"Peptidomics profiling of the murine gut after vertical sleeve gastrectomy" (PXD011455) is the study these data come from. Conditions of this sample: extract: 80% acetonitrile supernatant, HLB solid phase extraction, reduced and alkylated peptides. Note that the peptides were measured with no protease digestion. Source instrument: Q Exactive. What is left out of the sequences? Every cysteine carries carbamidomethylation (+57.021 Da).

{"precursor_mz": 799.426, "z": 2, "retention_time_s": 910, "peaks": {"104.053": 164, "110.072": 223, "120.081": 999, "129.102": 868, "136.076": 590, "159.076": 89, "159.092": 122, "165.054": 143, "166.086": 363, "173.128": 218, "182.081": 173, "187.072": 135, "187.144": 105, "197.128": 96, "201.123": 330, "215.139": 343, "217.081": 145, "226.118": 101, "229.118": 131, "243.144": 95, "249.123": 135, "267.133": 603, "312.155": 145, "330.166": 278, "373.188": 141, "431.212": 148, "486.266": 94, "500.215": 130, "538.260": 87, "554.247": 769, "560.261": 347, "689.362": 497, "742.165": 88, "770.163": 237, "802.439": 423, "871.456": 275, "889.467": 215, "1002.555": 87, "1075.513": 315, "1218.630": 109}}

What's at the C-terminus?
The residue is phenylalanine (F).

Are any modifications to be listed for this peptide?
No.

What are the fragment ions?
y1+ +F (166.086); y2+ +T (267.133); b2+ +DA (187.072); b6+ (689.362); b7+ +L (802.439); b8+ +S (889.467); b9+ +I (1002.555); b11+ +TD (1218.630); y2-H2O+ (249.123); b8-H2O+ (871.456); a2+ (159.076); int ITD-H2O (312.155); int ITD (330.166); int TDLT (431.212); imm(F) (120.081)

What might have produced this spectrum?
DAFNKILSITDLTF
How sure: 99%

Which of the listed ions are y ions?
y1 and y2.

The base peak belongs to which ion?
Ion: imm(F). m/z: 120.081. Corresponds to the immonium ion of phenylalanine.

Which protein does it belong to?
Sucrase-isomaltase, intestinal (Sis, F8VQM5), residues 898 to 911.